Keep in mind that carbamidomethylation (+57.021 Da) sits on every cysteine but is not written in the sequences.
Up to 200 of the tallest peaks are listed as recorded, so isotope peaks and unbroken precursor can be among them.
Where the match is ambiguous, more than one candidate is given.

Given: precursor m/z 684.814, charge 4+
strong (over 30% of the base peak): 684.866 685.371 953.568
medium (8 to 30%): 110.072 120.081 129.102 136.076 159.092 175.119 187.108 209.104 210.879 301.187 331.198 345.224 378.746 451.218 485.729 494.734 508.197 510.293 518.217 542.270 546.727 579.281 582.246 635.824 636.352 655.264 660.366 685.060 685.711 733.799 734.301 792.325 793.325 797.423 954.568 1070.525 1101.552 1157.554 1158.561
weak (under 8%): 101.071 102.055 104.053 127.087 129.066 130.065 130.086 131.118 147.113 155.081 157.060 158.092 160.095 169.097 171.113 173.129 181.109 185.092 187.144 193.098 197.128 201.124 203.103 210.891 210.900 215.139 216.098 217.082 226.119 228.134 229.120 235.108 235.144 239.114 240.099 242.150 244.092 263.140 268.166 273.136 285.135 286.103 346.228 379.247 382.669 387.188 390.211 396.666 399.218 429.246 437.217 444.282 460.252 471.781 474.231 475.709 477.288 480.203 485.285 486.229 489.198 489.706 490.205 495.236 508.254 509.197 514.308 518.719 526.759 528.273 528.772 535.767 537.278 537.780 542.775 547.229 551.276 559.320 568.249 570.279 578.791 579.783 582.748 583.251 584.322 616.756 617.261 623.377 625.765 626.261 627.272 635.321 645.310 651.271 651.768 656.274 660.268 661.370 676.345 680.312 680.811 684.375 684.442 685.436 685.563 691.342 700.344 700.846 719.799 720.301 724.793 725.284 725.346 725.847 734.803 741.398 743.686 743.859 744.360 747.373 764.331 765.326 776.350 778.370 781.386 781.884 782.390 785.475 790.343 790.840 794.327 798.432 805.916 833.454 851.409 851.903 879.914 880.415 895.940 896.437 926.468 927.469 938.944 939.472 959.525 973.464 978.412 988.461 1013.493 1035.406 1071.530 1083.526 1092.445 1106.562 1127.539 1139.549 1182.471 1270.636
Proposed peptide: [Gln->pyro-Glu]-QQMHFHWGGASSEISGSEHTVDGIR 99%
Modified residues: cyclisation to pyroglutamate on the N-terminus; Elemental formula: C117H170N36O39S; Order not shown by the fragments: Q1-Q2, M3-H4, G23-I24
Fragment annotation: 101.071: imm. Q | 102.055: imm. E | 104.053: imm. M | 110.072: imm. H | 120.081: imm. F | 129.066: int(GA) | 158.092: y1-NH3+ | 159.092: imm. W | 160.095: imm. W M+1 | 171.113: int(GI) | 173.129: int(IS-CO) | 175.119: y1+ | 201.124: int(IS) | 216.098: int(GAS) | 217.082: int(SE) | 239.114: int(HT) | 240.099: b2+ | 285.135: int(HF) | 345.224: y3+ | 346.228: y3+ M+1 | 387.188: int(EISG) | 390.211: y7-H2O++ | 396.666: b6++ | 399.218: y7++ | 460.252: y4+ | 480.203: a4+ | 489.706: b7++ | 490.205: b7++ M+1 | 508.197: b4+ | 509.197: b4+ M+1 | 518.217: b8++ | 518.719: b8++ M+1 | 526.759: y10-H2O++ | 535.767: y10++ | 546.727: b9++ | 547.229: b9++ M+1 | 559.320: y5+ | 570.279: y11-H2O++ | 579.281: y11++ | 579.783: y11++ M+1 | 582.246: b10++ | 582.748: b10++ M+1 | 583.251: b10++ M+2 | 616.756: b11-H2O++ | 617.261: b11-H2O++ M+1 | 625.765: b11++ | 627.272: a5+ | 635.824: y12++ | 655.264: b5+ | 660.268: b12-H2O++ | 660.366: y6+ | 661.370: y6+ M+1 | 680.312: parent-H2O++++ | 691.342: y13-H2O++ | 700.344: y13++ | 700.846: y13++ M+1 | 724.793: b13-H2O++ | 725.284: b13-NH3++ | 733.799: b13++ | 734.301: b13++ M+1 | 734.803: b13++ M+2 | 743.686: y21+++ | 743.859: y14++ | 744.360: y14++ M+1 | 764.331: a6+ | 778.370: y15-H2O++ | 790.343: b14++ | 790.840: b14++ M+1 | 792.325: b6+ | 793.325: b6+ M+1 | 794.327: b6+ M+2 | 797.423: y7+ | 798.432: y7+ M+1 | 851.409: y17++ | 879.914: y18++ | 880.415: y18++ M+1 | 926.468: y8+ | 927.469: y8+ M+1 | 978.412: b7+ | 1013.493: y9+ | 1070.525: y10+ | 1071.530: y10+ M+1 | 1092.445: b9+ | 1139.549: y11-H2O+ | 1157.554: y11+ | 1158.561: y11+ M+1 | 1270.636: y12+

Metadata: Organism(s): Homo sapiens. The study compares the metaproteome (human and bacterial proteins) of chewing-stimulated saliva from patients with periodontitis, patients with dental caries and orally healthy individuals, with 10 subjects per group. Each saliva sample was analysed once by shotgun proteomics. Sample conditions: material: stimulated saliva; extract: LysC and trypsin digest; method: nano-LC C18 reversed phase, Q Exactive HF, top12 DDA HCD. Fragment ions were generated by HCD.